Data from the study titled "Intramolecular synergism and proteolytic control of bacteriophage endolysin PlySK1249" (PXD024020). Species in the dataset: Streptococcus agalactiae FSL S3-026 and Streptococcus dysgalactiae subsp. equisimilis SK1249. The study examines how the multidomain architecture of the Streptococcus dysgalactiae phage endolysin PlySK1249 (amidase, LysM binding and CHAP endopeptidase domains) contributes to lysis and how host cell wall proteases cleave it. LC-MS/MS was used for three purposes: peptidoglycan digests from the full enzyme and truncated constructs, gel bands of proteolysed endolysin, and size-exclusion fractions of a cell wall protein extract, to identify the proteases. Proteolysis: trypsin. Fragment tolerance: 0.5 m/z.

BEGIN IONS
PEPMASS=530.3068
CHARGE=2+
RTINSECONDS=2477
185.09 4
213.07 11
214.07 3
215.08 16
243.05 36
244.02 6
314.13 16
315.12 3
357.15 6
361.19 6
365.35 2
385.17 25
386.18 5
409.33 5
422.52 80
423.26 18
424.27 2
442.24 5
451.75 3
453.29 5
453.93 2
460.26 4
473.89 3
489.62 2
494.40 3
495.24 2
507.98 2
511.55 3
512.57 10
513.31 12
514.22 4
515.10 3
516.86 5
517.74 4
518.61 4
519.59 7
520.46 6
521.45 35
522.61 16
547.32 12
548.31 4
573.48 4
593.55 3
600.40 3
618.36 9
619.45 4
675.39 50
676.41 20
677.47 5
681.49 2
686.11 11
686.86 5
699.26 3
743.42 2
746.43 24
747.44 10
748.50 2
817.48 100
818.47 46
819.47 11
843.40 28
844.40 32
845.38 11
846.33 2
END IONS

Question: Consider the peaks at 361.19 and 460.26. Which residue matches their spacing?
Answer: For a gap of 99.07, the match is valine (V), with residue mass 99.07.

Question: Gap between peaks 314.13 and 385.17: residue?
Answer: A difference of 71.04 is observed; it matches alanine (A), residue mass 71.04.

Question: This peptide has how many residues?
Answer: The peptide is 11 residues long.

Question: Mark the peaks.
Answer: 361.19 = y3, 460.26 = y4, 547.32 = y5, 618.36 = y6, 675.39 = y7, 746.43 = y8, 817.48 = y9, 243.05 = b2, 314.13 = b3, 385.17 = b4, 513.31 = b6, 699.26 = b8, 215.08 = a2, 357.15 = a4, 521.45 = precursor-H2O(2+), 386.18 = b4 13C, 514.22 = b6 13C, 548.31 = y5 13C, 619.45 = y6 13C, 676.41 = y7 13C, 747.44 = y8 13C, 818.47 = y9 13C

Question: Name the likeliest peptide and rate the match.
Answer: LEAAGASVTLK
Est. probability: 0.99

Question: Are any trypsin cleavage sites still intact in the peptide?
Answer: Missed cleavages: none.

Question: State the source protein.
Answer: Large ribosomal subunit protein bL12 (rplL, Q8E4M7, Streptococcus agalactiae), residues 111 to 121.

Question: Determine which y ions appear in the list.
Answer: y3, y4, y5, y6, y7, y8 and y9.